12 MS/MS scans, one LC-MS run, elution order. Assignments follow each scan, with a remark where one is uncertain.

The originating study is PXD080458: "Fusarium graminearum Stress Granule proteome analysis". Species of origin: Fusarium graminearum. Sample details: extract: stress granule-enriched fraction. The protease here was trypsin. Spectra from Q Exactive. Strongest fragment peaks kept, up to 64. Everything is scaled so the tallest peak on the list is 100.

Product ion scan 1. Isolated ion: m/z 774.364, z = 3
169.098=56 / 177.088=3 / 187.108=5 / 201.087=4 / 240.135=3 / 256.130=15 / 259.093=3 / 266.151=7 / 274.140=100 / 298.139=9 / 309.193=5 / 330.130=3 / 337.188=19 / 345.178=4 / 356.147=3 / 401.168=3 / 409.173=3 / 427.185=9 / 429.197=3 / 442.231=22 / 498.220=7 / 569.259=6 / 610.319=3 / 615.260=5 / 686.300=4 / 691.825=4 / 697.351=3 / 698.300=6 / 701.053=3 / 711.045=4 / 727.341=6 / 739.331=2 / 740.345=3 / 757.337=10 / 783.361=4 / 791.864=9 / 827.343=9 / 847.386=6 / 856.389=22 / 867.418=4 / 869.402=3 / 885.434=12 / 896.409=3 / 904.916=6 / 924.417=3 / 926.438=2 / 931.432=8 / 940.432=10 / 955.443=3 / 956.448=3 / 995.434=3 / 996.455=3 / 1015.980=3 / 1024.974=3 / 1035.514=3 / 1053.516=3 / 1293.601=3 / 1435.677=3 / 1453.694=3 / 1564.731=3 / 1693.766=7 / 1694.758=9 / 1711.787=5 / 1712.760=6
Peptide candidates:
1) [Acetyl]-KEEGEAAKPAEEAAEEPAPAPAS	0.75
Ion assignments:
ion	m/z
y2	177.088
y3	274.140
y4	345.178
y5	442.231
y7	610.319
y16	1564.731
b3	429.197
b5	615.260
b6	686.300
b7	757.337
b8	885.434
b10	1053.516
b13 2+	691.825
b14	1453.694
b14 2+	727.341
b15 2+	791.864
b16	1711.787
b16 2+	856.389
b17 2+	904.916
b18 2+	940.432
y3-H2O	256.130
b7-H2O	739.331
b8-H2O	867.418
b10-H2O	1035.514
b12-H2O	1293.601
b14-H2O	1435.677
b15-NH3 2+	783.361
b16-H2O	1693.766
b16-NH3	1694.758
b16-H2O 2+	847.386
b17-NH3 2+	896.409
b18-H2O 2+	931.432
internal PA	169.098
internal EA	201.087
internal APA	240.135
internal EE	259.093
internal PAP	266.151
internal PAE	298.139
internal AEE	330.130
internal PAPA	337.188
internal EEP	356.147
internal AEEA	401.168
internal PAEE	427.185
internal PAEEA	498.220
internal PAEEAA	569.259

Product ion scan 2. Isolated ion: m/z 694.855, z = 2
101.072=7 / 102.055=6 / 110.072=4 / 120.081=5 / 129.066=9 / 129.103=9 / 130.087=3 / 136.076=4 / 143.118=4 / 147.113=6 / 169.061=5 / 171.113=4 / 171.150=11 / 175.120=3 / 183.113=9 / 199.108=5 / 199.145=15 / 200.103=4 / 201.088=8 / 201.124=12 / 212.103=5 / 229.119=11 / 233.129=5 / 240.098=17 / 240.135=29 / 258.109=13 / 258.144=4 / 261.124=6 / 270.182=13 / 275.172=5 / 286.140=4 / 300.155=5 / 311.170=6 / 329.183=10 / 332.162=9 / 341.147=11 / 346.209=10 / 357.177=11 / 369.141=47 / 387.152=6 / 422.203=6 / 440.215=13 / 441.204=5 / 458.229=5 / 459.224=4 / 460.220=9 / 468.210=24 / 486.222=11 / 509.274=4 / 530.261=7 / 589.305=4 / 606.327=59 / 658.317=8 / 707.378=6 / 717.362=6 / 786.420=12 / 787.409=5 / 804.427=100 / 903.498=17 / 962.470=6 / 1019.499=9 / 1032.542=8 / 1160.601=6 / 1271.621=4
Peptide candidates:
1) VT[Formyl]GAEVPTPYAQK	0.65
2) [Formyl]-VTGAEVPTPYAQK	0.20
Ion assignments for the first candidate:
ion	m/z
y1	147.113
y2	275.172
y3	346.209
y4	509.274
y5	606.327
y6	707.378
y7	804.427
y8	903.498
y9	1032.542
y11	1160.601
b2	229.119
b3	286.140
b4	357.177
b5	486.222
y1-H2O	129.103
y1-NH3	130.087
y3-NH3	329.183
y5-NH3	589.305
y7-H2O	786.420
y7-NH3	787.409
y12-H2O	1271.621
b5-H2O	468.210
a2	201.124
a3	258.144
a5	458.229
internal GA	129.066
internal PT-CO	171.113
internal PT	199.108
internal AQ	200.103
internal AE	201.088
internal PY-CO	233.129
internal T[Formyl]GA-H2O	240.098
internal T[Formyl]GA	258.109
internal PY	261.124
internal AEV	300.155
internal PYA	332.162
internal T[Formyl]GAE	387.152
internal PTPY	459.224
internal PYAQ	460.220
internal PTPYA	530.261
internal PTPYAQ	658.317
imm. Q	101.072
imm. E	102.055
imm. Y	136.076

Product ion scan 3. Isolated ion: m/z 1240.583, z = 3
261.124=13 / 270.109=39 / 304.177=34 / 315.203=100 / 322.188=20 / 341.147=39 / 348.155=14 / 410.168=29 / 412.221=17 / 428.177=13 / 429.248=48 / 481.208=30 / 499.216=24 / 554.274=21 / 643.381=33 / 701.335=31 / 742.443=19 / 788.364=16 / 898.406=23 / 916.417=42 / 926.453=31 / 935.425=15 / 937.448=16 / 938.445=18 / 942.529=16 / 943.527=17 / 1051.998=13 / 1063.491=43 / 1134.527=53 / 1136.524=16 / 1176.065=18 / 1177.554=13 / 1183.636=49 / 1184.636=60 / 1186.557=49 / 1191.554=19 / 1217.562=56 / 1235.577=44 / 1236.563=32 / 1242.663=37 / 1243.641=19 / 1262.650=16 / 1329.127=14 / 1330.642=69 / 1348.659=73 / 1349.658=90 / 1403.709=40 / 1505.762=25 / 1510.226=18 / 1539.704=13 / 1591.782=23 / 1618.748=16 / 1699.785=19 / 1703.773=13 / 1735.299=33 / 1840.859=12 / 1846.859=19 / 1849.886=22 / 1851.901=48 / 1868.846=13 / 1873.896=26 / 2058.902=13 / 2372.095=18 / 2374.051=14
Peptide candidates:
1) HIASYESQFATLPGDASAPYSTYGPGSAEVTLNPAK + a sodium ion in place of a proton (+21.982 Da) (site open)	0.90
Source protein: Elongation factor 1-beta (FUG_LOCUS257877, A0A2H3FTD3)
Residues: 59-94
Ion assignments:
ion	m/z
y3	315.203
y4	429.248
y6	643.381
y7	742.443
y9	942.529
y12	1183.636
y14	1403.709
y16	1591.782
y18	1851.901
y18 2+	926.453
y24	2372.095
y24 2+	1186.557
y27 2+	1329.127
y30 2+	1510.226
y33 2+	1699.785
y34 2+	1735.299
b3	322.188
b6	701.335
b7	788.364
b8	916.417
b9	1063.491
b10	1134.527
b11	1235.577
b12	1348.659
b18	1868.846
y4-NH3	412.221
y24-H2O 2+	1177.554
b3-H2O	304.177
b5-H2O	554.274
b8-H2O	898.406
b11-H2O	1217.562
b12-H2O	1330.642
a18	1840.859
internal PY	261.124
internal PYS	348.155
y9 isotope	943.527
y12 isotope	1184.636
b12 isotope	1349.658

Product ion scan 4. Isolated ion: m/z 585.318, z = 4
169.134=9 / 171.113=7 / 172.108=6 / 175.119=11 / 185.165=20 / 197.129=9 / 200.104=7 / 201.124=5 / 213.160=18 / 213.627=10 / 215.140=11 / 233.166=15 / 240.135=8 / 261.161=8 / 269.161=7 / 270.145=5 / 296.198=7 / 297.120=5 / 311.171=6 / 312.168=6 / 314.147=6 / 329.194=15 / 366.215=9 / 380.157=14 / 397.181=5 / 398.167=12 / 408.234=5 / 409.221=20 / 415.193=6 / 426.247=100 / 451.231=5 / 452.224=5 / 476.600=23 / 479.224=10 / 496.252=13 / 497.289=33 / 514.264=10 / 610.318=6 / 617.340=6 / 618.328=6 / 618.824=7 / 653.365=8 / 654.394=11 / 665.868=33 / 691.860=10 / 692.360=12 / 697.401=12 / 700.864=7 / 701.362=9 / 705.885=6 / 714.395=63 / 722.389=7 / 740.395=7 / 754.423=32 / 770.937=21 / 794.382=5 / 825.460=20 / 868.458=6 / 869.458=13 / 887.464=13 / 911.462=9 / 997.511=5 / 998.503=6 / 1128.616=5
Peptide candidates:
1) QANTVN[Deamidated]GGKPVVSFIAGISAPPGR	0.80
Ion assignments:
ion	m/z
y1	175.119
y3	329.194
y4	426.247
y4 2+	213.627
y5	497.289
y7	697.401
y8	754.423
y9	825.460
b2	200.104
b3	314.147
b4	415.193
b5	514.264
b14 2+	700.864
y3-NH3	312.168
y4-H2O	408.234
y4-NH3	409.221
b3-NH3	297.120
b4-H2O	397.181
b4-NH3	398.167
b5-H2O	496.252
b13-H2O 2+	618.328
b14-H2O 2+	691.860
b18-NH3 2+	869.458
a2	172.108
internal PV-CO	169.134
internal GI	171.113
internal PV	197.129
internal TV	201.124
internal FI-CO	233.166
internal FI	261.161
internal PVV	296.198
b13-H2O 2+ isotope	618.824
b14-H2O 2+ isotope	692.360
b14 2+ isotope	701.362

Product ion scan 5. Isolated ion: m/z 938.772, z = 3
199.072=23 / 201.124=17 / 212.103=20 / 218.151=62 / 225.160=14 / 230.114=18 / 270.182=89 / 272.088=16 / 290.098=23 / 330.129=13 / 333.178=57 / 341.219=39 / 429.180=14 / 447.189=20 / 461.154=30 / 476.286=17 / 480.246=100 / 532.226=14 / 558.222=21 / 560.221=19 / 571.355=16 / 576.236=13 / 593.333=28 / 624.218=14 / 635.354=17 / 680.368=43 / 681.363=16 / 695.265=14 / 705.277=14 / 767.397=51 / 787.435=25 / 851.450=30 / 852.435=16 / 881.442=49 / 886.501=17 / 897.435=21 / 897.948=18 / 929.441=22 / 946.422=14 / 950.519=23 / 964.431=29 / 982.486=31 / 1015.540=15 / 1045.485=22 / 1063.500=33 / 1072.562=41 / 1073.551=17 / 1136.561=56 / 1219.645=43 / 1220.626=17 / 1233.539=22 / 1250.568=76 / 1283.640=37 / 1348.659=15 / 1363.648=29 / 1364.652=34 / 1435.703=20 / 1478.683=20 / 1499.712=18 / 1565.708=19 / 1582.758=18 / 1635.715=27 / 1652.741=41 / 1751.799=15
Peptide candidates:
1) GVLAYTEDDVVSSDLN[Ammonia-loss]GNTNSSIFDAK	0.35
2) GVLAYTEDDVVSSDLNGN[Ammonia-loss]TNSSIFDAK	0.35
Ion assignments for the first candidate:
ion	m/z
y2	218.151
y3	333.178
y4	480.246
y5	593.333
y6	680.368
y7	767.397
y8	881.442
y9	982.486
y12	1250.568
y13	1363.648
y14	1478.683
y15	1565.708
y16	1652.741
y17	1751.799
b3	270.182
b4	341.219
b9	964.431
b10	1063.500
y2-NH3	201.124
y12-NH3	1233.539
y16-NH3	1635.715
b9-H2O	946.422
b10-H2O	1045.485
internal SSD-H2O	272.088
internal SSD	290.098
internal DDV	330.129
internal TEDD	461.154
y13 isotope	1364.652

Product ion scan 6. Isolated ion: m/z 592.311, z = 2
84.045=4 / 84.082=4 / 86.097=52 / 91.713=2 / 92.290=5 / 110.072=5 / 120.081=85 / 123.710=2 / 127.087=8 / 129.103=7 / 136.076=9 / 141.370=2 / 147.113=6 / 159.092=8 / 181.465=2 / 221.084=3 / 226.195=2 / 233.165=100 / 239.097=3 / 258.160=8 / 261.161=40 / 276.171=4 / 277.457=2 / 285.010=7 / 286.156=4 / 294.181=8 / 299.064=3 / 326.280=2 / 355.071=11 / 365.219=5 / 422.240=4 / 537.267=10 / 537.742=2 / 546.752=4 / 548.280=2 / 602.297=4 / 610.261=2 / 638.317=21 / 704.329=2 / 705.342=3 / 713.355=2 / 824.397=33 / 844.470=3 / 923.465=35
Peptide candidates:
1) FIVWTS[Formyl]GAFK	0.90
Modified residues: formylation on S6
Monoisotopic mass: 1182.6073 Da
Ion assignments:
ion	m/z
y1	147.113
y2	294.181
y3	365.219
y4	422.240
y5	537.267
y6	638.317
y7	824.397
y8	923.465
b2	261.161
y1-H2O	129.103
y2-H2O	276.171
a2	233.165
internal VW-CO	258.160
internal VW	286.156
imm. K-NH3	84.082
imm. L/I	86.097
imm. F	120.081
imm. W	159.092

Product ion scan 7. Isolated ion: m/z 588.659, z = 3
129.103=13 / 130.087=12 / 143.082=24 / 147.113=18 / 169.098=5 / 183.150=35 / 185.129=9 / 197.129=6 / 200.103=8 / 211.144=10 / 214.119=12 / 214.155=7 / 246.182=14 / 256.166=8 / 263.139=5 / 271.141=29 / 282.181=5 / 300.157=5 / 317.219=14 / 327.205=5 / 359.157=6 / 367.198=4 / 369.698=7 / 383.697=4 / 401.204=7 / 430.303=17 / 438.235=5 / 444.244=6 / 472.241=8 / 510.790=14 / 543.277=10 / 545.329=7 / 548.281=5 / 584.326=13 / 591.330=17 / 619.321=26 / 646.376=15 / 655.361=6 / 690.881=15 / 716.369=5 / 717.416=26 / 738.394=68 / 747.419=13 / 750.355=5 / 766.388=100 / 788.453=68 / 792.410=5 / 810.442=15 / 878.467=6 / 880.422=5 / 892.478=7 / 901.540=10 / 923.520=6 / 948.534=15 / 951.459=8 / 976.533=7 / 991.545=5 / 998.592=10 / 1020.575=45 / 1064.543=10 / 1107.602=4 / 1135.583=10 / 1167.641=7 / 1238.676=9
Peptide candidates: none found

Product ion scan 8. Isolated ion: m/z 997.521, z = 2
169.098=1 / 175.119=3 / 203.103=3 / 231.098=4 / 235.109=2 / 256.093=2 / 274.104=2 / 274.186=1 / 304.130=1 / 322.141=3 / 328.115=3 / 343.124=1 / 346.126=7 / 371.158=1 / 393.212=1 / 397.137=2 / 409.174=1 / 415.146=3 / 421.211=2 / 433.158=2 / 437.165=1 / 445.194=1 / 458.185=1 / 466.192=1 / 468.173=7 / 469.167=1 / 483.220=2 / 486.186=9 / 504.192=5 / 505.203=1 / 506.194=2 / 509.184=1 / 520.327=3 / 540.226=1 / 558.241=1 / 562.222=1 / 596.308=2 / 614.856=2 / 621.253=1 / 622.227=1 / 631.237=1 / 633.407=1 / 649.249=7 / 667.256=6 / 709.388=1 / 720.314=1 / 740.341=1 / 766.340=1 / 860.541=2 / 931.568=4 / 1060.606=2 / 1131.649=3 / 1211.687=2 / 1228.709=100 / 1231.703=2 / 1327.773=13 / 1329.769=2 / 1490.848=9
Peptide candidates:
1) SE[Methyl]DSAYVPAEANLIFVVR	0.85
Modified residues: methylation on E2
Monoisotopic mass: 1993.0157 Da
Source protein: 60S ribosomal protein L7 (FUG_LOCUS477604, A0A4E9EIP7)
Residues: 118-135
Ion assignments:
ion	m/z
y1	175.119
y2	274.186
y4	520.327
y5	633.407
y7	860.541
y8	931.568
y9	1060.606
y10	1131.649
y11	1228.709
y11 2+	614.856
y12	1327.773
y13	1490.848
b2	231.098
b3	346.126
b4	433.158
b5	504.192
b6	667.256
b7	766.340
y11-NH3	1211.687
b3-H2O	328.115
b4-H2O	415.146
b5-H2O	486.186
b6-H2O	649.249
a2	203.103
internal PA	169.098
internal AY	235.109
internal DSA-H2O	256.093
internal DSA	274.104
internal SAY-H2O	304.130
internal SAY	322.141
internal SAYV	421.211
internal DSAY	437.165
internal PAEAN	483.220
internal PAEANL	596.308

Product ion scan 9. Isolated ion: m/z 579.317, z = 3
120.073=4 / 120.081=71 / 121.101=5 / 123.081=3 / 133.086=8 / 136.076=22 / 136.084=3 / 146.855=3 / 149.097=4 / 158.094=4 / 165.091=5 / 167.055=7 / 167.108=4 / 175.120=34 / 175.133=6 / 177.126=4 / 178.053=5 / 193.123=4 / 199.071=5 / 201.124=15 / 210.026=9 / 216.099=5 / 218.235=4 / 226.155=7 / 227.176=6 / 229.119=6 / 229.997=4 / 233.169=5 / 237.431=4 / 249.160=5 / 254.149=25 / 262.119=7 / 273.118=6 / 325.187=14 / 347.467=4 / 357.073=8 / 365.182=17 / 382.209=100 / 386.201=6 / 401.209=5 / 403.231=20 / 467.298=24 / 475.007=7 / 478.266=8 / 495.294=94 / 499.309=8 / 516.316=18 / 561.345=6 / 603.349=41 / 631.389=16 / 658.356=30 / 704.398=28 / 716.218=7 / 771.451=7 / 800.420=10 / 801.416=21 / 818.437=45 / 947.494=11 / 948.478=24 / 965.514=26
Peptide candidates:
1) [Delta:H(2)C(2)]-INAGLYIFNTSILDR	0.90
Modified residues: an acetaldehyde adduct on the N-terminus
Monoisotopic mass: 1734.9305 Da
Source protein: Mannose-1-phosphate guanyltransferase (MPG1, Q4I1Y5)
Residues: 172-186
Ion assignments:
ion	m/z
y1	175.120
y3	403.231
y4	516.316
y5	603.349
y6	704.398
y7	818.437
y8	965.514
b2	254.149
b3	325.187
b4	382.209
b5	495.294
b6	658.356
b7	771.451
y1-NH3	158.094
y2-NH3	273.118
y3-NH3	386.201
y7-H2O	800.420
y7-NH3	801.416
y7-NH3 2+	401.209
y8-H2O	947.494
y8-NH3	948.478
b4-NH3	365.182
b5-NH3	478.266
a2	226.155
a5	467.298
internal SI	201.124
internal NT	216.099
internal IL	227.176
internal LD	229.119
internal FN	262.119
imm. F	120.081
imm. Y	136.076

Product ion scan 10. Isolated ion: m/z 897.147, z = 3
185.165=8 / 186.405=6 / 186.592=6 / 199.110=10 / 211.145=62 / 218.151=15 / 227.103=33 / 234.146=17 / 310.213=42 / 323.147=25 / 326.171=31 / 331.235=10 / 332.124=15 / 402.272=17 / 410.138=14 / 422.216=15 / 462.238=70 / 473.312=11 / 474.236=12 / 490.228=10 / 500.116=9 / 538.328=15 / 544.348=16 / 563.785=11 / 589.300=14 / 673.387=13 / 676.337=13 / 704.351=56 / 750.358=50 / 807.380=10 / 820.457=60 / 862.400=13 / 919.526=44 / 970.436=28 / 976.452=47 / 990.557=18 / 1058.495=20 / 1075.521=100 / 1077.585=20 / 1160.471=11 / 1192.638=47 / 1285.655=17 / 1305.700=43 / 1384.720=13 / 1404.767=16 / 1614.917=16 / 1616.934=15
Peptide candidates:
1) GHQVNS[Formyl]VPEVPLVIDSAVFEAAAIAK	0.85
Modified residues: formylation on S6
Monoisotopic mass: 2688.4123 Da
Ion assignments:
ion	m/z
y2	218.151
y3	331.235
y4	402.272
y5	473.312
y6	544.348
y7	673.387
y8	820.457
y9	919.526
y10	990.557
y11	1077.585
y12	1192.638
y13	1305.700
y14	1404.767
y16	1614.917
b3	323.147
b4	422.216
b7	750.358
b9	976.452
b10	1075.521
b12	1285.655
b13	1384.720
b10-NH3	1058.495
internal PE-CO	199.110
internal PL	211.145
internal PE	227.103
internal VPL	310.213
internal VPE	326.171
internal PLVID	538.328

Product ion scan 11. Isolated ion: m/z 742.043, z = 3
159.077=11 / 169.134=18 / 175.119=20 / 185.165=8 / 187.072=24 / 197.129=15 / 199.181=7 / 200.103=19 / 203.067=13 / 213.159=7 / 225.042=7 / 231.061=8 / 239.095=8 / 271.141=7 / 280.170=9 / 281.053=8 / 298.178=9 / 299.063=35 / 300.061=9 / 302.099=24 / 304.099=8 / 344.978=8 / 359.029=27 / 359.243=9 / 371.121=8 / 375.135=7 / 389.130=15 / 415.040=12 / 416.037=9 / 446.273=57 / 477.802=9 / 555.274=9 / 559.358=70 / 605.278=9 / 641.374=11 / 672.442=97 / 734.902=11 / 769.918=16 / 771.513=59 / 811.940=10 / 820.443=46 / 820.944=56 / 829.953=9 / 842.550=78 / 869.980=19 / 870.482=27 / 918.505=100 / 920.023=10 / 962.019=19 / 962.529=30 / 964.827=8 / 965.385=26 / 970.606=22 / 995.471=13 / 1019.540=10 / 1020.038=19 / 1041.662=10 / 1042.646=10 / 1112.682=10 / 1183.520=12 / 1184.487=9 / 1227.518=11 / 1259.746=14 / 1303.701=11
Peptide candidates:
1) ADDSPVTAADFAAQAVLISALR with a sodium ion in place of a proton (+21.982 Da); the site is not settled	0.90
Source protein: 3'(2'),5'-bisphosphate nucleotidase (FUG_LOCUS425975, A0A2H3HLV9)
Residues: 35-56
Ion assignments:
ion	m/z
y1	175.119
y3	359.243
y4	446.273
y5	559.358
y6	672.442
y7	771.513
y8	842.550
y9	970.606
y11	1112.682
y12	1259.746
y15 2+	769.918
y16 2+	820.443
y17 2+	869.980
y18 2+	918.505
y19 2+	962.019
y20 2+	1019.540
b2	187.072
b3	302.099
b4	389.130
b10	965.385
b4-H2O	371.121
a2	159.077
internal PV-CO	169.134
internal VL-CO	185.165
internal PV	197.129
internal AQ	200.103
internal DS	203.067
internal VL	213.159
internal DD	231.061
internal AAQ	271.141
internal PVT	298.178
y16 2+ isotope	820.944
y17 2+ isotope	870.482
y19 2+ isotope	962.529
y20 2+ isotope	1020.038

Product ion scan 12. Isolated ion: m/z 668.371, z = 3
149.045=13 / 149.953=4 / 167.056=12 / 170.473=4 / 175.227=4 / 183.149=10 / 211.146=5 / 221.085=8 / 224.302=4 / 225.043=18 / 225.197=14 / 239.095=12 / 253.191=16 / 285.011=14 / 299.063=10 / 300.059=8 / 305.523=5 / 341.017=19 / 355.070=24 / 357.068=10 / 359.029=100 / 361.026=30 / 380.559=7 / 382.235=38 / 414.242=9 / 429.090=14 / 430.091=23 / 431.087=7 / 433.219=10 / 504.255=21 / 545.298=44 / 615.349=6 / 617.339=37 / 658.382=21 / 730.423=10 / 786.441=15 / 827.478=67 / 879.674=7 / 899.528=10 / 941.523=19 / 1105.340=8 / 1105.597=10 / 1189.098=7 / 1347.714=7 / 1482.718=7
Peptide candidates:
1) [Delta:H(2)C(2)]-ILEYLQIYNPILASGNR	0.90
Modified residues: an acetaldehyde adduct on the N-terminus
Monoisotopic mass: 2002.0888 Da
Source protein: Methylenetetrahydrofolate dehydrogenase [NAD(+)] (FUG_LOCUS431792, A0A4E9EFZ1)
Residues: 225-241
Ion assignments:
ion	m/z
y4	433.219
y5	504.255
y6	617.339
y7	730.423
y8	827.478
y8 2+	414.242
y9	941.523
b2	253.191
b3	382.235
b4	545.298
b5	658.382
b6	786.441
b7	899.528
a2	225.197
internal PI-CO	183.149
internal PI	211.146